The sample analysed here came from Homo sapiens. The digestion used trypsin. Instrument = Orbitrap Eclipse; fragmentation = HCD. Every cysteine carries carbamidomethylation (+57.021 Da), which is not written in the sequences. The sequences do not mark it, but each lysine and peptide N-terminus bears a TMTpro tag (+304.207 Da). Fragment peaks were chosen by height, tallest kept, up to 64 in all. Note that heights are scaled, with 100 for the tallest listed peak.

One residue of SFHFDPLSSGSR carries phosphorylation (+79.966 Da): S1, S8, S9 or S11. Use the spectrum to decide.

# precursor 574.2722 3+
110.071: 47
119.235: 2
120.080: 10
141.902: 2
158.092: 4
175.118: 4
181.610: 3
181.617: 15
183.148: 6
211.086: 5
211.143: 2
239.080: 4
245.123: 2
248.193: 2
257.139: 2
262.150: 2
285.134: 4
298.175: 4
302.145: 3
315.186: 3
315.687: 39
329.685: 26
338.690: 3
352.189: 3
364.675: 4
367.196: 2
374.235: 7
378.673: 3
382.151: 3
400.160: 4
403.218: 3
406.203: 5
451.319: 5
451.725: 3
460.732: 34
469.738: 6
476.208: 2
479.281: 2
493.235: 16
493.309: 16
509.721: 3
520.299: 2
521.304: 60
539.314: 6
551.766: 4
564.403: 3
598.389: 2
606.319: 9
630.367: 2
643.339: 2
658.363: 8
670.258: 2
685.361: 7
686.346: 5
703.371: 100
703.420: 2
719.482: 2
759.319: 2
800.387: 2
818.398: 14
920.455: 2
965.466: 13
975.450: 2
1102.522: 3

The modification is on S1: S[Phospho]FHFDPLSSGSR. y5 at 493.235, y7 at 703.371 and y8 at 818.398 can be explained by S1 but not by S8. The signal assigned to y5 at 493.235, y7 at 703.371 and y8 at 818.398 is compatible with S1 and not with S9. The observation of y5 at 493.235, y7 at 703.371 and y8 at 818.398 is consistent with S1 and inconsistent with S11.

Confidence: 0.99
Explained peaks:
mz,ion
703.371,y7
521.304,b2-H3PO4
110.071,imm H
460.732,b5-H3PO4^2+
329.685,b3-H3PO4^2+
493.235,y5
818.398,y8
965.466,y9
120.080,imm F
606.319,y6
658.363,b3-H3PO4
685.361,y7-H2O
183.148,int(PL-CO)
406.203,y4
686.346,y7-NH3
158.092,y1-NH3
175.118,y1
400.160,int(HFD)
298.175,int(PLS)
285.134,int(FH)
551.766,y10^2+
302.145,y3-NH3
509.721,b5^2+
352.189,y7^2+
403.218,b4-H3PO4^2+
1102.522,y10
378.673,b3^2+
245.123,y2-NH3
476.208,y5-NH3
920.455,b5-H3PO4
800.387,y8-H2O
211.143,int(PL)
257.139,int(FH-CO)
262.150,y2